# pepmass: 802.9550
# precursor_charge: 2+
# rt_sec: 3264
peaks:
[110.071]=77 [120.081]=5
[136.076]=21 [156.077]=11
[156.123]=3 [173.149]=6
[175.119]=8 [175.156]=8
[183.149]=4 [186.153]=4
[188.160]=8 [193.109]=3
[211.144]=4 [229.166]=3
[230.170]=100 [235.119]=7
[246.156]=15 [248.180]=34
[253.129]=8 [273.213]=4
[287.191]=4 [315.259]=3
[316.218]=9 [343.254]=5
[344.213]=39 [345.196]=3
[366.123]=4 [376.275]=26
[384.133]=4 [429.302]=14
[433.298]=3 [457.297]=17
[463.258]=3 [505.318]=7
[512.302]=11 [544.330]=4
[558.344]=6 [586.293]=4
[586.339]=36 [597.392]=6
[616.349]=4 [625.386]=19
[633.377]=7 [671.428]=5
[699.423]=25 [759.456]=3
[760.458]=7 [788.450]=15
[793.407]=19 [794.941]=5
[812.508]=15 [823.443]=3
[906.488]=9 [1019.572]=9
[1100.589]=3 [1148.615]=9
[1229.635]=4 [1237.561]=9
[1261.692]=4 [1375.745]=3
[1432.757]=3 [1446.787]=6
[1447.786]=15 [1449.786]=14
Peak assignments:
* 376.28 = y1 +K(tmt)
* 505.32 = y2 +E
* 633.38 = y3 +Q
* 793.41 = y4 +C(cam)
* 906.49 = y5 +I
* 1019.57 = y6 +L
* 1148.62 = y7 +E
* 1261.69 = y8 +I
* 344.21 = b1 +(tmt)-N
* 457.30 = b2 +I
* 586.34 = b3 +E
* 699.42 = b4 +L
* 812.51 = b5 +I
* 1100.59 = b7 +C(cam)Q
* 1229.64 = b8 +E
* 616.35 = y3-NH3
* 316.22 = a1
* 429.30 = a2
* 558.34 = a3
* 671.43 = a4
* 230.17 = cleaved tag
What it could be:
- (tmt)-NIELIC(cam)QEK(tmt), very strong
Backbone bonds with an ion: 8 of 8
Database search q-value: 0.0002
From protein: Microtubule-associated protein RP/EB family member 1 (MAPRE1, A0A669CPG3)
Organism: Oreochromis niloticus
Observed mass: 1603.895 Da
Likely co-fragmented peptide: (tmt)-GPQLYHMDPSGTFVQC(cam)DAR/3 at m/z 803.38, with y1 175.12, y2 246.16, b3 512.30, b4 625.39, b5 788.45, y11 1237.56

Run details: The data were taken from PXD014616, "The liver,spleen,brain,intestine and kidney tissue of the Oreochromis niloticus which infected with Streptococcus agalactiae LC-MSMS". In terms of species, the sample is from Oreochromis niloticus niloticus. The digestion used trypsin. MS instrument: Q Exactive | fragmentation: HCD.